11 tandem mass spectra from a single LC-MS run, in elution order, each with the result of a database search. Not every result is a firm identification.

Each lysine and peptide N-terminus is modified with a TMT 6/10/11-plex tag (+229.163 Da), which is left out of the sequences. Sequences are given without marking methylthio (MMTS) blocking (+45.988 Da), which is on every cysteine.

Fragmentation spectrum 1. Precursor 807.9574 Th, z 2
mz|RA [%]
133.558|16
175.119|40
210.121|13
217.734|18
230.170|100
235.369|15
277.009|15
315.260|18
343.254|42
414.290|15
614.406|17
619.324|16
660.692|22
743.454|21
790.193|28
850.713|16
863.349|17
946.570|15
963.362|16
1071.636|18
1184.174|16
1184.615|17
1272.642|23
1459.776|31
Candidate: IASLEVENQNLR (prob. 80%); else another sequence or form (prob. 20%)
Observed mass: 1613.900 Da
Peak labels:
175.119: y1
230.170: cleaved tag
315.260: a1
343.254: b1
414.290: b2
614.406: b4
743.454: b5
1272.642: y11

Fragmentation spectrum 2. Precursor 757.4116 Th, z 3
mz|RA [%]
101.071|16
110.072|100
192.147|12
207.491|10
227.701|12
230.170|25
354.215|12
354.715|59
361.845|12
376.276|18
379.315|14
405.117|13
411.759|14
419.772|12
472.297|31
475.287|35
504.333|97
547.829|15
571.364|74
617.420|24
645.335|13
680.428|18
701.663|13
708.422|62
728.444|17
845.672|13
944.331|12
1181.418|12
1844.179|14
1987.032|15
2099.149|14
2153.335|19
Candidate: EIVHLQAGQCGNQIGAK (prob. 45%); else EIVHIQAGQCGNQIGAK (prob. 45%)
Observed mass: 2269.213 Da
Peak labels (top candidate):
101.071: immonium Q
110.072: immonium H
230.170: cleaved tag
354.715: b4++
376.276: y1
472.297: b2
475.287: b6++
504.333: y3
571.364: b3
617.420: y4
680.428: a4
708.422: b4
728.444: y5-NH3

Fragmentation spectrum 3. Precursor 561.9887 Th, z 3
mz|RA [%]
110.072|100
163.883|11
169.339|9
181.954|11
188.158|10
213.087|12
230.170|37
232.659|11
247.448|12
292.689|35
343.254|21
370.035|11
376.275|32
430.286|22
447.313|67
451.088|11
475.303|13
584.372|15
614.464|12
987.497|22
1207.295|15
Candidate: ISMPDVDLHAK (prob. 90%)
Calculated mass: 1682.9431 Da; Error: +0.7 ppm; Observed mass: 1682.944 Da
Peak labels:
110.072: immonium H
213.087: int PD
230.170: cleaved tag
292.689: y3++
343.254: b1
376.275: y1
430.286: b2
447.313: y2
584.372: y3
987.497: b7

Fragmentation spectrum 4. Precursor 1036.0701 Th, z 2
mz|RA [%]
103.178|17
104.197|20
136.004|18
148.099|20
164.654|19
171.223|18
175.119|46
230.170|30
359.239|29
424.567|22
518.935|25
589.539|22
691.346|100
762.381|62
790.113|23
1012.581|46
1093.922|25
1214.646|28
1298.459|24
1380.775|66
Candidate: TSSADAPTVPLGSAVEALR (prob. 90%)
Calculated mass: 2070.1160 Da; Error: +4.7 ppm; Source protein: MICOS complex subunit MIC60 (IMMT, G1SYR9); Observed mass: 2070.126 Da
Peak labels:
175.119: y1
230.170: cleaved tag
359.239: y3
691.346: b5
762.381: b6
1012.581: y10
1380.775: y14

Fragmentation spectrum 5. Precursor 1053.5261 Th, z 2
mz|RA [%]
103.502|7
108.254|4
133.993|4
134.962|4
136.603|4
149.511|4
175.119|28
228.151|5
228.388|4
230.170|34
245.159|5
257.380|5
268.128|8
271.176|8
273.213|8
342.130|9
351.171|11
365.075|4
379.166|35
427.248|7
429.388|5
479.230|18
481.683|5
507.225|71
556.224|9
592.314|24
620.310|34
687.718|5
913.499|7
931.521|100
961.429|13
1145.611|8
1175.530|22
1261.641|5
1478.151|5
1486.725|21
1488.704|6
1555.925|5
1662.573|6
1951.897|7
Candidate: CQLPEDVDPTSVTSALR (prob. 90%)
Calculated mass: 2105.0336 Da; Error: +1.9 ppm; Source protein: Heat shock protein beta-7 (HSPB7, G1T039); Observed mass: 2105.038 Da
Peak labels:
175.119: y1
230.170: cleaved tag
271.176: y2-NH3
342.130: int PED
351.171: a1
379.166: b1
479.230: a2
507.225: b2
556.224: int PEDVD
592.314: a3
620.310: b3
913.499: y9-H2O
931.521: y9
961.429: b6
1145.611: y11
1175.530: b8
1486.725: y14

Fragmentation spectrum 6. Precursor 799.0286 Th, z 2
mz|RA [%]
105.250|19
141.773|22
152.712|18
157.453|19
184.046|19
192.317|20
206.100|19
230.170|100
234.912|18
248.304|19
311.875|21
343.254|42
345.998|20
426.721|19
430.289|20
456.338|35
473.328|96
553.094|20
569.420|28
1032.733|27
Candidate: LLLQQVSLPK (prob. 90%)
Calculated mass: 1596.0380 Da; Error: +2.9 ppm; Source protein: Alpha-2-macroglobulin (A2M, G1SQ70); Observed mass: 1596.043 Da
Peak labels:
230.170: cleaved tag
343.254: b1
456.338: b2
473.328: y2
569.420: b3

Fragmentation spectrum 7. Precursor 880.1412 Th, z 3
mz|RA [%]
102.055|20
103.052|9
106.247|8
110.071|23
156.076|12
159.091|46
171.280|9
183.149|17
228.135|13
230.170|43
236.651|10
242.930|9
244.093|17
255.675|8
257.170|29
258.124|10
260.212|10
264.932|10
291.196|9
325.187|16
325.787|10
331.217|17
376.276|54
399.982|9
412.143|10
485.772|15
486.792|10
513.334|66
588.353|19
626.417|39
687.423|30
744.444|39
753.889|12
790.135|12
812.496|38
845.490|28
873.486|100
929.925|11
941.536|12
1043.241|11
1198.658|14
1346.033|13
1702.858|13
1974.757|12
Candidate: TLGSVGEPINNEAWEWLHK (prob. 99%)
Calculated mass: 2637.3957 Da; Error: +2.3 ppm; Source protein: Propionate--CoA ligase (ACSS1, G1T4S6); Observed mass: 2637.402 Da
Peak labels:
102.055: immonium E
110.071: immonium H
159.091: immonium W
228.135: int IN
230.170: cleaved tag
244.093: int NE
257.170: y2++
258.124: int AW
325.187: int PIN
331.217: b1
376.276: y1
513.334: y2
588.353: b4
626.417: y3
687.423: b5
744.444: b6
812.496: y4
845.490: a7
873.486: b7
941.536: y5
1198.658: y7

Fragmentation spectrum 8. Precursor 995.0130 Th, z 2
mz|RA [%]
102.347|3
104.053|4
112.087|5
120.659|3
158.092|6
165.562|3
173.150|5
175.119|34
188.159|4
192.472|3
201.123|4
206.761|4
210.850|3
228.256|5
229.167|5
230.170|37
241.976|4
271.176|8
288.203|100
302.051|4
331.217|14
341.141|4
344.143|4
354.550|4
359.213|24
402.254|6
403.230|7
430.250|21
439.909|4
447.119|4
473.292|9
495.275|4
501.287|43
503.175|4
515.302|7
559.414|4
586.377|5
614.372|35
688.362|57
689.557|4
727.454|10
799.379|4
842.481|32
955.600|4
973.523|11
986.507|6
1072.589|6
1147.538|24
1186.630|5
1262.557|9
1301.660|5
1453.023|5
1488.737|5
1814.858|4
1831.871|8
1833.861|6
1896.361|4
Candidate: EAALLDMVNDGVEDLR (prob. 99%)
Calculated mass: 1988.0087 Da; Error: +1.4 ppm; Source protein: glutathione transferase (GSTP1, G1U9R0); Observed mass: 1988.011 Da
Peak labels:
104.053: immonium M
112.087: immonium R-NH3
158.092: y1-NH3
175.119: y1
230.170: cleaved tag
271.176: y2-NH3
288.203: y2
331.217: a1
344.143: int VED
359.213: b1
402.254: a2
403.230: y3
430.250: b2
473.292: a3
501.287: b3
586.377: a4
614.372: b4
688.362: y6
727.454: b5
842.481: b6
973.523: b7
986.507: precursor-NH3++
1072.589: b8
1147.538: y10
1186.630: b9
1262.557: y11
1301.660: b10
1488.737: y13

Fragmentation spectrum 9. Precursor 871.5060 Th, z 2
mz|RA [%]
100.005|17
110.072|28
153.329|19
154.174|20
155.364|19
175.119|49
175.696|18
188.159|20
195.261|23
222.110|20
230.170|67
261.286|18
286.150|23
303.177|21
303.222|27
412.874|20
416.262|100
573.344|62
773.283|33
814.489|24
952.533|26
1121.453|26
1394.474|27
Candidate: TLELQGLLNDLQR (prob. 90%)
Calculated mass: 1740.9937 Da; Error: +2.2 ppm; Source protein: Desmoplakin (DSP, G1T4V7); Observed mass: 1740.997 Da
Peak labels:
175.119: y1
230.170: cleaved tag
286.150: y2-NH3
303.177: y2
303.222: a1
416.262: y3
573.344: b3
814.489: b5

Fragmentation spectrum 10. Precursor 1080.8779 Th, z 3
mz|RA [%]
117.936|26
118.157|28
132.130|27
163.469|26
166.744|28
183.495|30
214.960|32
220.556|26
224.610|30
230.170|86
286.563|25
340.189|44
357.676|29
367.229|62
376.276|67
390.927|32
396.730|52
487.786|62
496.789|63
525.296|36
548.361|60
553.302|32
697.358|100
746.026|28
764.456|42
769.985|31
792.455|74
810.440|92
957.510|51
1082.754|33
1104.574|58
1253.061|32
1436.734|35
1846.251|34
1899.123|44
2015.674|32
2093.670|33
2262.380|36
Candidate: HTGPGVLSM[Oxidation]ANAGPNTNGSQFFICTAK (prob. 70%); else HTGPGLVSM[Oxidation]ANAGPNTNGSQFFICTAK (prob. 20%)
Observed mass: 3239.612 Da
Peak labels (top candidate):
230.170: cleaved tag
340.189: b5++
367.229: b1
376.276: y1
525.296: b3
548.361: y3
697.358: y4
810.440: y5
957.510: y6
1104.574: y7

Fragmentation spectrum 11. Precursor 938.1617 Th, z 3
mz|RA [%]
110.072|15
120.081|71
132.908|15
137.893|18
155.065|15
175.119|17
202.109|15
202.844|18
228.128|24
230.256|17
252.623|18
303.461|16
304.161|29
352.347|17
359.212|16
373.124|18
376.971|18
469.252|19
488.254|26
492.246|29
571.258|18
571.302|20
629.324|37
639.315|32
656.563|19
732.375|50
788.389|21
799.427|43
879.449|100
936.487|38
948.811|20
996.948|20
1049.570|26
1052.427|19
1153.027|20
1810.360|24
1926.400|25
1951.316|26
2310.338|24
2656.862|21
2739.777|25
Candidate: EEPFFPPPAEFVFIHAVPVEER (prob. 90%)
Calculated mass: 2811.4475 Da; Error: +5.6 ppm; Source protein: Heterogeneous nuclear ribonucleoprotein U-like protein 2 (HNRNPUL2, G1SXA5); Observed mass: 2811.463 Da
Peak labels:
110.072: immonium H
120.081: immonium F
175.119: y1
304.161: y2
359.212: b1
469.252: int FIHA
488.254: b2
492.246: int PPPAE
629.324: y5
639.315: int PPPAEF
732.375: b4
799.427: y7
879.449: b5
936.487: y8
1049.570: y9

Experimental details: The sample is from Oryctolagus cuniculus. The sample: strain: New Zealand White; material: left ventricular myocardium; tmt channels: daunorubicin-treated and saline control, 3 animals each. Digestion protease: trypsin. These are HCD spectra acquired on Q Exactive.